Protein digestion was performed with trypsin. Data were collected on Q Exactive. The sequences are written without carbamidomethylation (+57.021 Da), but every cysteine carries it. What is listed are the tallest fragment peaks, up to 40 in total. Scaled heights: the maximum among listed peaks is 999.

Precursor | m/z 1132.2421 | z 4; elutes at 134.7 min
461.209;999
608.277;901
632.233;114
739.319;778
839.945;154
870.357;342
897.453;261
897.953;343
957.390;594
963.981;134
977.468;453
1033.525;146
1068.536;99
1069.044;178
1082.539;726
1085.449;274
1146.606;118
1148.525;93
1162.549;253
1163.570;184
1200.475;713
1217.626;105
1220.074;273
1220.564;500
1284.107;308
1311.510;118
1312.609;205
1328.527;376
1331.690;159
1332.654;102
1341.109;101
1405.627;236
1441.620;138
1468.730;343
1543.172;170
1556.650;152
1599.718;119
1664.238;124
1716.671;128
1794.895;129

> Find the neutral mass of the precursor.
4524.939 Da, which is the difference m/z − 1.00728 multiplied by 4.

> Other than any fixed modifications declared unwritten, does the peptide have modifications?
No modification to report.

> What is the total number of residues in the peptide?
Peptide length = 39 residues.

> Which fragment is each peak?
{"461.209": "y4", "608.277": "y5 +F", "739.319": "y6 +M", "870.357": "y7 +M", "957.390": "y8 +S", "1085.449": "y9 +Q", "1200.475": "y10 +D", "1328.527": "y11 +Q", "1441.620": "y12 +L", "1556.650": "y13 +D", "1716.671": "y14 +C", "1033.525": "b9", "1146.606": "b10 +L", "1217.626": "b11 +A", "1331.690": "b12 +N", "1468.730": "b13 +H", "839.945": "b15++ +PL", "897.453": "b16++ +D", "977.468": "b17++ +C", "1082.539": "b19++ +PI", "1162.549": "b20++ +C", "1220.074": "b21++ +D", "1284.107": "b22++ +Q", "1312.609": "b23++ +G", "1341.109": "b24++ +G", "1405.627": "b25++ +E", "1543.172": "b27++ +CD", "1599.718": "b28++ +L", "1311.510": "y11-NH3", "897.953": "b16++ isotope"}

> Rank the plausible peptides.
AREGVMEFLLANHPLDCPICDQGGECDLQDQSMMFGNDR (prob. 0.99)

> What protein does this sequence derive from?
NADH-ubiquinone oxidoreductase 75 kDa subunit, mitochondrial (NDUFS1, P28331, Homo sapiens), residues 112 to 150.

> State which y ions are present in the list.
y4, y5, y6, y7, y8, y9, y10, y11, y12, y13 and y14.

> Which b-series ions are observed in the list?
b9, b10, b11, b12, b13, b15, b16, b17, b19, b20, b21, b22, b23, b24, b25, b27 and b28.